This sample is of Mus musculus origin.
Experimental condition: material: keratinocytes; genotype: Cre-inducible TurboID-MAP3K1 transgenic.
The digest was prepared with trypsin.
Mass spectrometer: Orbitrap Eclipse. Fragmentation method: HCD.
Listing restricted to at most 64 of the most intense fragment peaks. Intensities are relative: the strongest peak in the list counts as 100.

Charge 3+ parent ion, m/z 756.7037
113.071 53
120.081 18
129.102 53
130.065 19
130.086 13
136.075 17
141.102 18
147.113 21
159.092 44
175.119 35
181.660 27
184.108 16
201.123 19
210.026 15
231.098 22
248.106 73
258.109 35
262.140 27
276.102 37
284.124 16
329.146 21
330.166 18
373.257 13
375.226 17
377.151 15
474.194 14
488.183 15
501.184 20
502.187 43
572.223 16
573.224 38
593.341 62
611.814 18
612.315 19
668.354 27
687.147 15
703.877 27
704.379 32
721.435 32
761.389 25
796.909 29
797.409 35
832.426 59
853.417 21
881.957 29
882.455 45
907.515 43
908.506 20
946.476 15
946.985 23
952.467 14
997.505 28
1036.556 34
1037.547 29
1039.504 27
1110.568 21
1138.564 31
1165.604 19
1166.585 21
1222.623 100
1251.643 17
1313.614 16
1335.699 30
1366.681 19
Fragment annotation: y_10 = 1222.623 | a_2 = 248.106 | y_5 = 593.341 | y_15^2 = 832.426 | y_16^2+i = 882.455 | immonium W = 159.092 | y_7 = 907.515 | b_2 = 276.102 | y_1 = 175.119 | int. AAD = 258.109 | y_14^2+i = 797.409 | y_8 = 1036.556 | y_12^2+i = 704.379 | y_6 = 721.435 | y_11 = 1335.699 | y_16^2 = 881.957 | y_14^2 = 796.909 | y_11^2 = 668.354 | y_12^2 = 703.877 | b_11-CH4SO = 1039.504 | y_13^2 = 761.389 | y_17^2+i = 946.985 | int. TE = 231.098 | int. AADA = 329.146 | y_9 = 1165.604 | y_10^2+i = 612.315 | y_10^2 = 611.814 | int. TEV = 330.166 | immonium Y = 136.075 | b_3 = 377.151 | y_17^2 = 946.476 | b_4-H2O = 488.183 | y_3 = 373.257
Call: (cam)-M(ox)ATEVAADALGEEWKGYVVR
Chance of being right: 65%
Other possibilities: n/a
Precursor neutral mass: 2267.089 Da